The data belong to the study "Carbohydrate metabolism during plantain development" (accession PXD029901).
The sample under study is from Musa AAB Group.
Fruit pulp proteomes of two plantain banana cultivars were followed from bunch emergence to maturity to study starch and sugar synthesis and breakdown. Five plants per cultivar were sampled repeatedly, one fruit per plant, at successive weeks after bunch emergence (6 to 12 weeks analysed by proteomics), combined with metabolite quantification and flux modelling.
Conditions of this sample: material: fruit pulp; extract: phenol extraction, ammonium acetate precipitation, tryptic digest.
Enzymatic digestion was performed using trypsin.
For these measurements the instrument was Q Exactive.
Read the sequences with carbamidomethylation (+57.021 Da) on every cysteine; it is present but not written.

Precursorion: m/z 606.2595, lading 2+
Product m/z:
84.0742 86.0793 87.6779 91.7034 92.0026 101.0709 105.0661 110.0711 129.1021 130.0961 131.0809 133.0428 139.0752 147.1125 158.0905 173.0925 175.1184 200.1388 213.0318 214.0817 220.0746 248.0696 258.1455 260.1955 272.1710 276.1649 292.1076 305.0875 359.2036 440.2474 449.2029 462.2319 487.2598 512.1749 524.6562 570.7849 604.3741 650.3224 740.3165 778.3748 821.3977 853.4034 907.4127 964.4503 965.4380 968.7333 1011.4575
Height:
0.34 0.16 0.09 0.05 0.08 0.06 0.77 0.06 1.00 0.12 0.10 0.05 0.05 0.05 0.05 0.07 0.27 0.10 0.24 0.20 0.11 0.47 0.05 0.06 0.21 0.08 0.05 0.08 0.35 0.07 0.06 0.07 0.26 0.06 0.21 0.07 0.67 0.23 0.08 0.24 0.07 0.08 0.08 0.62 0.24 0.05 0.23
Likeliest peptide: SCGEQYQSPR (confidence 99%)
Modified residues: only the fixed ones
Precursor mass error: +0.6 ppm
Bond coverage: 8 of 9
From protein: (wild Malaysian banana) hypothetical protein (GSMUA_04210.1, A0A804LA38)
Precursor neutral mass: 1210.504 Da
Labelled peaks: 964.4503 [y(8)+], 248.0696 [b(2)+], 359.2036 [y(3)+], 175.1184 [y(1)+], 487.2598 [y(4)+], 778.3748 [y(6)+], 650.3224 [y(5)+], 272.1710 [y(2)+], 220.0746 [a(2)+], 907.4127 [y(7)+], 305.0875 [b(3)+], 101.0709 [imm Q], 133.0428 [imm C(cam)], 158.0905 [y(1)-NH3+]